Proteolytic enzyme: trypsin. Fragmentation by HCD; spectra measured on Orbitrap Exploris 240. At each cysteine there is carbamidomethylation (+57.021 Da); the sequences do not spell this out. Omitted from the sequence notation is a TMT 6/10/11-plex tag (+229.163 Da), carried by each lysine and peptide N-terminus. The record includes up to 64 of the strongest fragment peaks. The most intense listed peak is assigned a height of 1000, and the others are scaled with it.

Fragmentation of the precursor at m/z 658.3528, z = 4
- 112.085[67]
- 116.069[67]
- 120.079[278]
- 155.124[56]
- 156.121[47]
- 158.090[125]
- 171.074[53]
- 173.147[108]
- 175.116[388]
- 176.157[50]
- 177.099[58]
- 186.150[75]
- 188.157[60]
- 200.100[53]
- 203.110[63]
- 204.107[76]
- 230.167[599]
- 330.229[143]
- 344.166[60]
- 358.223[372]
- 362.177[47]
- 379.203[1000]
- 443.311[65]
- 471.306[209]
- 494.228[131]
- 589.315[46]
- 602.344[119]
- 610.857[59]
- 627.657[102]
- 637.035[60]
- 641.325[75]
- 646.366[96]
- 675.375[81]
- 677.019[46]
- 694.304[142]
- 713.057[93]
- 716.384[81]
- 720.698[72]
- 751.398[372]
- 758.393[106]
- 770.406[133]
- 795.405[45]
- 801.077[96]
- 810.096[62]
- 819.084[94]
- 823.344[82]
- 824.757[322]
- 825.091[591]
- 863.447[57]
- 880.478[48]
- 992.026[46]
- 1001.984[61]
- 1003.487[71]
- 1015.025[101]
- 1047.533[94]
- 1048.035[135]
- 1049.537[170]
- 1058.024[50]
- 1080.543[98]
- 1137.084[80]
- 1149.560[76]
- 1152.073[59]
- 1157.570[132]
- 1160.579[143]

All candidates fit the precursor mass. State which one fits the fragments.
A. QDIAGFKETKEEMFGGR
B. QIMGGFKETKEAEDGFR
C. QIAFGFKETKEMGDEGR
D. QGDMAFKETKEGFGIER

Chosen: B (QIMGGFKETKEAEDGFR).

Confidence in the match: almost certain, 99%
Matched peaks: y3+ = 379.203, tag ion = 230.167, y1+ = 175.116, b1+ = 358.223, b14+++ = 751.398, imm(F) = 120.079, b2+ = 471.306, a1+ = 330.229, y6+ = 694.304, b15+++ = 770.406, y4+ = 494.228, y1-NH3+ = 158.090, b3+ = 602.344, y16+++ = 758.393, y14++ = 1015.025, y15++ = 1080.543, b11+++ = 646.366, b13+++ = 713.057, y7+ = 823.344, b5+ = 716.384, b8++ = 675.375, y16++ = 1137.084, y9++ = 641.325, y15+++ = 720.698, imm(R-NH3) = 112.085, a2+ = 443.311, b7++ = 610.857, b6+ = 863.447, y3-NH3+ = 362.177, y14+++ = 677.019